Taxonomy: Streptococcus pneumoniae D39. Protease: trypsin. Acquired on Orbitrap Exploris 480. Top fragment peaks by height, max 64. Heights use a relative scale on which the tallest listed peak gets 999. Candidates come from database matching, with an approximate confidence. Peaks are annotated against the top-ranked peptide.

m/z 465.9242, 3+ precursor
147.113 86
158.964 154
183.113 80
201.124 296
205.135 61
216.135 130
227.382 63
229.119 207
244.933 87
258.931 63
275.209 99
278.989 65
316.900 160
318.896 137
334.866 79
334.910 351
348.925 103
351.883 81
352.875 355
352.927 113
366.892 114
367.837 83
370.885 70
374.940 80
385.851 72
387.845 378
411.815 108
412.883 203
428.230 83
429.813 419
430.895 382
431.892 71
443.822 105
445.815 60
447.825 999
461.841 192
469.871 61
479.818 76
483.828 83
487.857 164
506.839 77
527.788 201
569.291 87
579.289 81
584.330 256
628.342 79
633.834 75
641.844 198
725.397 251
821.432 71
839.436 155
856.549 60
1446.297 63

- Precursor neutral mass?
  Computed: 1394.751 Da. Method: (m/z − 1.00728) × 3.

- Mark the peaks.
  147.113 [y_1], 201.124 [a_2], 229.119 [b_2], 275.209 [y_2], 428.230 [y_11+++], 527.788 [y_9++], 579.289 [int PHSEK], 584.330 [y_10++], 628.342 [y_5], 641.844 [y_11++], 725.397 [y_6], 821.432 [y_7-H2O], 839.436 [y_7]

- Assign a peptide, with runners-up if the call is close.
  LDLSKNPHSEKK
Reliability: very high, 99%
Also possible: none close